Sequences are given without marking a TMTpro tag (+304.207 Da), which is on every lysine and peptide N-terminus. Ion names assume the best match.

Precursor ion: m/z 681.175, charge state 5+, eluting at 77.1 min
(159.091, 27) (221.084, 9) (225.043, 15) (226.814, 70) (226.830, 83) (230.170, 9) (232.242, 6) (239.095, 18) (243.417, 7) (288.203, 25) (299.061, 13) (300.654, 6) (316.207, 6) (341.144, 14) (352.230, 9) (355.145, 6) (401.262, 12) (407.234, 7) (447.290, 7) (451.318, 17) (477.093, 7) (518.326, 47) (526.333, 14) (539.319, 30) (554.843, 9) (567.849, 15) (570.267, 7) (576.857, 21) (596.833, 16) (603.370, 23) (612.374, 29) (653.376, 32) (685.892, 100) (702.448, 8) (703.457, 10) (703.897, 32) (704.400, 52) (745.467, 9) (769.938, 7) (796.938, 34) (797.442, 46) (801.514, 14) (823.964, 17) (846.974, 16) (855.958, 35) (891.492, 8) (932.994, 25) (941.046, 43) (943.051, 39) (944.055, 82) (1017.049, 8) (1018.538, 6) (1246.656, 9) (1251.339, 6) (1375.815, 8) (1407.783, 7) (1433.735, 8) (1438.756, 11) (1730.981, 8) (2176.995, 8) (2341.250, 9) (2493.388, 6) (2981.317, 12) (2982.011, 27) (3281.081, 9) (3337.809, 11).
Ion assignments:
* 288.203 = y2
* 539.319 = y6 2+
* 596.833 = y7 2+
* 653.376 = y8 2+
* 703.897 = y9 2+
* 796.938 = y10 2+
* 447.290 = b2
* 518.326 = b3
* 702.448 = b5
* 801.514 = b6
* 526.333 = b8 2+
* 576.857 = b9 2+
* 612.374 = b10 2+
* 685.892 = b11 2+
* 769.938 = b13 2+
* 855.958 = b15 2+
* 567.849 = b9-H2O 2+
* 603.370 = b10-H2O 2+
* 341.144 = internal PAGD
* 159.091 = Imm-W
* 704.400 = y9 2+ iso1
* 797.442 = y10 2+ iso1
First choice: AAAIAVIHTAM(ox)PAGDVWTIDQNKDLR
Match probability: 99%
Mods: oxidation on M11; Calculated mass: 3400.8422 Da; Matched intensity: 47%; Bond coverage: 16 of 25; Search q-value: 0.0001; Protein: Fimbrial protein pilA (pilA, Q6MNG6); Protein's organism: Bdellovibrio bacteriovorus; Order not shown by the fragments: A1-A2, I4-A5, I7-H8, P12-A13, G14-D15, Q21-D24, L25-R26

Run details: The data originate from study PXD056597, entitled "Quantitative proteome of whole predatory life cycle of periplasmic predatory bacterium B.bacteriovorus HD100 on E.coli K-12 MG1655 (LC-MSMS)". The origin of the sample is Bdellovibrio bacteriovorus HD100. Conditions of this sample: strain: HD100 and K-12 MG1655; material: cell pellet; genotype: wild type; medium: Ca/HEPES buffer. The proteins underwent trypsin digestion. Spectra from Orbitrap Fusion Lumos.